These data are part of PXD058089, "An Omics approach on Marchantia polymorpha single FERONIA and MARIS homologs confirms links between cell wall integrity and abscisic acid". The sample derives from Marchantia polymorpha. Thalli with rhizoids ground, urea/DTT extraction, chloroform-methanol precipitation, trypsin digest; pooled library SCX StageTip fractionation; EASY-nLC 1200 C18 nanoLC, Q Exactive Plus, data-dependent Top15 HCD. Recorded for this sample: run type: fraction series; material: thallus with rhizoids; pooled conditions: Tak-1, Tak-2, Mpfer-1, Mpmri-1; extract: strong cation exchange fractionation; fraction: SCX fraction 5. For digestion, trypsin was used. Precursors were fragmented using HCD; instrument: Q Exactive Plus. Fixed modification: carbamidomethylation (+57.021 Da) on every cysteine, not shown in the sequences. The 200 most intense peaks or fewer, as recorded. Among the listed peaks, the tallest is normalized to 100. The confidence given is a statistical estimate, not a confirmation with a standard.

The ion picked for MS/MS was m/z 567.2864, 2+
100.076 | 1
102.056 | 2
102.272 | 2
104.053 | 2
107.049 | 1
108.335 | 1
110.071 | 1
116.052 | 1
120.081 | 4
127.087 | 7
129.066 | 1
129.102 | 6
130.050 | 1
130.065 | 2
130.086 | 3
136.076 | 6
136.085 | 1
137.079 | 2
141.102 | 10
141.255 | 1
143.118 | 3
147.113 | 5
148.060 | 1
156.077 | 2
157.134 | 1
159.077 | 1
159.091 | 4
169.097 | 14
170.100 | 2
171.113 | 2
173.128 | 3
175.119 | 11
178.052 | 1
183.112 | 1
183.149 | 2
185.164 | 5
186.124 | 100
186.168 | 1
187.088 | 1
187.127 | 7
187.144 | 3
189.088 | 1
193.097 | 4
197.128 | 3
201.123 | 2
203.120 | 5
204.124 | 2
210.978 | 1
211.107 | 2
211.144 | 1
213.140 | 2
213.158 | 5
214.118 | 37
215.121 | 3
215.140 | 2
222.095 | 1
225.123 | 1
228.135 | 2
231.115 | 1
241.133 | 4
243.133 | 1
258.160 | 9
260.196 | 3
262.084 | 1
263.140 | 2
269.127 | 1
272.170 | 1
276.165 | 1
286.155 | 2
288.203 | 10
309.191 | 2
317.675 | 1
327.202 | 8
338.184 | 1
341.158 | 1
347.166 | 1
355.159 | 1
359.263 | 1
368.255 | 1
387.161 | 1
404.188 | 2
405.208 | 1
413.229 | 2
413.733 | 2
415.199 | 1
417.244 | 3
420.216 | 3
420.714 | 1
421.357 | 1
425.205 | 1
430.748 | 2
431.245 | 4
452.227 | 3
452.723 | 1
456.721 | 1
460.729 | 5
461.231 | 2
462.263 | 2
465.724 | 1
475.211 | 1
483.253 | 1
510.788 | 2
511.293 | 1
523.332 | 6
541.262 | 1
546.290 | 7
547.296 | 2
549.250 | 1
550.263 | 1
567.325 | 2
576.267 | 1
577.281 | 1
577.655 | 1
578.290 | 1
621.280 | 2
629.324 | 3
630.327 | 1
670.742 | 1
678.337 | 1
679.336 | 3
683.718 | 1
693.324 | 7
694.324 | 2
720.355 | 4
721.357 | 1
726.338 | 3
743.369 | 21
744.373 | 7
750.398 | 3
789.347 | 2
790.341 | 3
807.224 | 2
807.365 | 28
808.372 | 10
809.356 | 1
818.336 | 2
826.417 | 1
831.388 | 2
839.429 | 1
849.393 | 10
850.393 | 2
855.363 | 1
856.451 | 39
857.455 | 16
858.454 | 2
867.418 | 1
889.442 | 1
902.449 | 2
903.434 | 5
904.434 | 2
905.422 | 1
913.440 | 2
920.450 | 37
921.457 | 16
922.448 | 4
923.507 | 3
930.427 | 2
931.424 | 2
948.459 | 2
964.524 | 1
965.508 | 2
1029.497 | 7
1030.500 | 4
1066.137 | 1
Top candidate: NVLNM[Oxidation]EELR
Confidence in the match: 0.99
Modifications: oxidation on M5; Chemical formula: C46H80N14O17S; Calculated mass: 1132.5547 Da; Mass error: +3.2 ppm; Share of listed intensity explained: 59%; Observed mass: 1132.558 Da
Fragment annotation:
mz,ion
175.119,y1+
288.203,y2+
417.244,y3+
546.290,y4+
693.324,y5+
347.166,y5++
807.365,y6+
404.188,y6++
920.450,y7+
460.729,y7++
214.118,b2+
327.202,b3+
629.324,y5-CH4SO+
743.369,y6-CH4SO+
790.341,y6-NH3+
856.451,y7-CH4SO+
309.191,b3-H2O+
186.124,a2+
185.164,int(VL-CO)
213.158,int(VL)
215.140,int(EL-CO)
225.123,int(EL-H2O)
228.135,int(LN)
243.133,int(EL)
262.084,int(NM[Oxidation])
102.056,imm. E
104.053,imm. M
186.168,int(VL-CO) iso1
187.127,a2+ iso1
215.121,b2+ iso1
461.231,y7++ iso1
547.296,y4+ iso1
630.327,y5-CH4SO+ iso1
694.324,y5+ iso1
744.373,y6-CH4SO+ iso1
808.372,y6+ iso1
857.455,y7-CH4SO+ iso1
858.454,y7-CH4SO+ iso2
921.457,y7+ iso1
Likely co-fragmented peptide: WVEVTDETR (2+), giving y2+ 276.165, b2+ 286.155, y3+ 405.208, b3+ 415.199, y5+ 621.280, y6+ 720.355, y7+ 849.393, y8+ 948.459